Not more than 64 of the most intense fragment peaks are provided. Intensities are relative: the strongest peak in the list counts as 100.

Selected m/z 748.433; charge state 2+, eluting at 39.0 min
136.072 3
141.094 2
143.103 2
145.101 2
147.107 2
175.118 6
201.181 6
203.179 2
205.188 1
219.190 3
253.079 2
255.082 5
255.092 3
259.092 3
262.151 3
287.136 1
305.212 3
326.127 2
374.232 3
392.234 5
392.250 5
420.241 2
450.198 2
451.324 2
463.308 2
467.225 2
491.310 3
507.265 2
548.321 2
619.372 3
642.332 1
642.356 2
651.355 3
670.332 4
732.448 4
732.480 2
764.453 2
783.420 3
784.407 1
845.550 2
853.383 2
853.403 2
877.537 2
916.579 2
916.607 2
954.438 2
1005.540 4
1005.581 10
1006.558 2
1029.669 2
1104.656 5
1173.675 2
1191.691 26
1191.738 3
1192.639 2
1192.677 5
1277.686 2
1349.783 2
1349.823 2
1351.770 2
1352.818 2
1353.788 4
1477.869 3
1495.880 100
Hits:
  (itraq8)-SVGALIALYER	0.99
Modified residues: an iTRAQ 8-plex tag on the N-terminus | Elemental formula: C61[13C]7H114N17[15N]O19 | Theoretical neutral mass: 1494.8713 Da | Intensity explained: 51% | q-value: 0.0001 | Order not fixed by the main ion series: G3-A4, Y9-E10
Assigned peaks: 175.12 y1; 467.23 y3; 651.36 y5; 1005.58 y9; 1104.66 y10; 392.25 b1; 491.31 b2; 619.37 b4; 732.45 b5; 845.55 b6; 916.58 b7; 1029.67 b8; 287.14 y2-NH3; 450.20 y3-NH3; 1495.88 precursor; 305.21 whole tag

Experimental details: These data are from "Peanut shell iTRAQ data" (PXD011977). Sample organism: Arachis hypogaea. The protease here was trypsin. These spectra were measured on TripleTOF 5600.